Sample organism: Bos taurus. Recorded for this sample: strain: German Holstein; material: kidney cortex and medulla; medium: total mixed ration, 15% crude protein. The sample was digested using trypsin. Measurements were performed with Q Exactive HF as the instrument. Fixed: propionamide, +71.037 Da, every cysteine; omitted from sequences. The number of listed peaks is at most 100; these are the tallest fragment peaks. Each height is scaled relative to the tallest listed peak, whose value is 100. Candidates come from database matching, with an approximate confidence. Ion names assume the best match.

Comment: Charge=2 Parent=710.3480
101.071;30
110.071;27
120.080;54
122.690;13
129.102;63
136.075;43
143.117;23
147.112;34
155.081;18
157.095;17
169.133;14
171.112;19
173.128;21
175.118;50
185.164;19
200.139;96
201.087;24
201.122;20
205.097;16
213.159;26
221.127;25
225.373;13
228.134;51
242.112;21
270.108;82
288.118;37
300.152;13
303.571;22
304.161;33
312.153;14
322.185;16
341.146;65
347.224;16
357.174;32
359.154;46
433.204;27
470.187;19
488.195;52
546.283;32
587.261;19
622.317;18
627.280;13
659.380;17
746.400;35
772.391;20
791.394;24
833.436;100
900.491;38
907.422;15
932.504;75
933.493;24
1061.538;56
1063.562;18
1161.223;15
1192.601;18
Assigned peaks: 173.128 int SI-CO, 175.118 y1+, 201.087 int AE, 201.122 int SI, 270.108 b3-H2O+, 288.118 b3+, 300.152 int AEV, 304.161 y2+, 341.146 b4-H2O+, 359.154 b4+, 433.204 y3+, 470.187 b5-H2O+, 488.195 b5+, 546.283 y4+, 587.261 b6+, 659.380 y5+, 746.400 y6+, 833.436 y7+, 932.504 y8+, 1061.538 y9+
Sequence: (fo)-TGTAEVSSILEER
Probability correct: 90%
PTMs: formylation on the N-terminus
Elemental formula: C58H98N16O25
Precursor mass error: -5.2 ppm
Intensity explained: 47%
Protein match: ATP synthase F(1) complex subunit alpha, mitochondrial (ATP5F1A, P19483)